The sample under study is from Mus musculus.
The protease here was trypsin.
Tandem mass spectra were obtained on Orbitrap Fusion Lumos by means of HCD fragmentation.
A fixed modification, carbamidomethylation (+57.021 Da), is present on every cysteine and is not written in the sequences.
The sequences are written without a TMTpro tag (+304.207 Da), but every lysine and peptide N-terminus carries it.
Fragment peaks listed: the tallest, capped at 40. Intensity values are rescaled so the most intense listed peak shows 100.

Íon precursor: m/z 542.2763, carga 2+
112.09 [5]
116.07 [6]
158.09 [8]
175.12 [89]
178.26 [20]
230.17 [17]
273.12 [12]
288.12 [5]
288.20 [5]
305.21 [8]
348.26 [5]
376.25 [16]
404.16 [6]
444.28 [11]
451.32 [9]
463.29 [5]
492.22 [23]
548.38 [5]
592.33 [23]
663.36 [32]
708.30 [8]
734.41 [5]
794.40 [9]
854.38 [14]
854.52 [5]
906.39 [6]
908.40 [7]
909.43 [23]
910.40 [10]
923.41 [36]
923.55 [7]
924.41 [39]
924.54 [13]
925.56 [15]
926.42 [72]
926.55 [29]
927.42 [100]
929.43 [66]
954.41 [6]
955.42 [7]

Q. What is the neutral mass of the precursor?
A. Neutral mass = 2 × (m/z − 1.00728) = 1082.538 Da.

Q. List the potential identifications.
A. ASEAMDR
Reliability: confident, 99%

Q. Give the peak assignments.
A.
112.09 Imm-R-NH3
158.09 y1-NH3+
175.12 y1+
273.12 y2-NH3+
288.12 internal SEA
305.21 tag ion
348.26 a1+
376.25 b1+
404.16 y3-NH3+
463.29 b2+
492.22 y4+
592.33 b3+
663.36 b4+
708.30 y6+
794.40 b5+
909.43 b6+

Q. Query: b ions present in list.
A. b1, b2, b3, b4, b5 and b6.

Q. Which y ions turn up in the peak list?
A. y1, y4 and y6.

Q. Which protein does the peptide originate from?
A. Desmoglein-2 (Dsg2, O55111), residues 402 to 408.